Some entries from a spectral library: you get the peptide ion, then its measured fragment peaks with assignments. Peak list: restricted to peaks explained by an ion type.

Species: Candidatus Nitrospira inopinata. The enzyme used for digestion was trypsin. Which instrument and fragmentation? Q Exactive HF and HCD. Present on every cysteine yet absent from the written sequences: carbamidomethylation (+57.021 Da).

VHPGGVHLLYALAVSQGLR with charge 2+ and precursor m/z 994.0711
175.119  254 y1; 209.140  66 a2; 212.104  50 PGG internal; 235.119  88 HP internal; 237.135  229 b2; 251.151  64 HL internal;
299.172  93 QGL internal; 311.172  75 PGGV internal; 448.231  156 b5; 560.316  54 y5; 561.316  156 PGGVHL internal; 720.923  62 y13++;
730.424  95 y7; 797.446  49 b8; 843.509  78 y8; 866.998  57 y17-H2O++; 876.004  1000 y17++; 914.547  125 y9;
944.542  60 y18++; 1077.609  250 y10; 1190.694  290 y11; 1303.780  162 y12; 1440.838  166 y13; 1751.007  241 y17
Confidence: very high